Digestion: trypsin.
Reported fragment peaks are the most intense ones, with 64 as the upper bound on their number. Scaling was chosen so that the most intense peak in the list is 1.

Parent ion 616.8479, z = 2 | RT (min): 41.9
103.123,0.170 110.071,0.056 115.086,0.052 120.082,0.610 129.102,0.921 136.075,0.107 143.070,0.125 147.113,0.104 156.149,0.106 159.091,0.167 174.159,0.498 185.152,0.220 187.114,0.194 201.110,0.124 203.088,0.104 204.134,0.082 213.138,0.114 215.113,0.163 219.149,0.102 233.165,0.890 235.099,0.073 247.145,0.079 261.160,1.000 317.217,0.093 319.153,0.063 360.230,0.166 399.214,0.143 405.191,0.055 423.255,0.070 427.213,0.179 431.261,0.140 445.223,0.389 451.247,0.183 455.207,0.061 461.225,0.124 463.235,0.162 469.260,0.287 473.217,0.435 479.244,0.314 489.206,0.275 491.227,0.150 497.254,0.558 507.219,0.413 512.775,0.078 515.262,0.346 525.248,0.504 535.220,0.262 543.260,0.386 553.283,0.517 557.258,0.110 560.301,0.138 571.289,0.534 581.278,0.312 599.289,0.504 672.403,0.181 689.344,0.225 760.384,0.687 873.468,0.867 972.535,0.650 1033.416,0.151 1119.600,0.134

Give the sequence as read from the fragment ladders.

From precursor m/z 616.8479 and charge 2+, the neutral mass comes to 1231.681 Da.

y ladder, read from the C-terminal end, beginning with water plus a proton (19.018):
y1 147.113: +128.095 = K
y2 204.134: +57.021 = G
y3 317.217: +113.083 = L/I
y4 431.261: +114.044 = N
y5 560.301: +129.040 = E
y6 689.344: +129.043 = E
y7 760.384: +71.040 = A
y8 873.468: +113.084 = L/I
y9 972.535: +99.067 = V
y10 1119.600: +147.065 = F
Last y ion to MH+: 113.09 = L/I

b ions read from the N-terminal end; the starting point is a proton (1.007):
b2 261.160: +260.153 = a gap consistent with F + L/I
b3 360.230: +99.070 = V

The peptide that matches is IFVLAEENLGK, with a calculated mass of 1231.681 Da. The ladders do not distinguish L from I.

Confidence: high
Fragment ions:
b2: 261.160
y1-H2O: 129.102
a2: 233.165
y8: 873.468
y7: 760.384
y9: 972.535
imm. F: 120.082
y6: 689.344
b3: 360.230
y4: 431.261
y5: 560.301
y10: 1119.600
y1: 147.113
y3: 317.217
y2: 204.134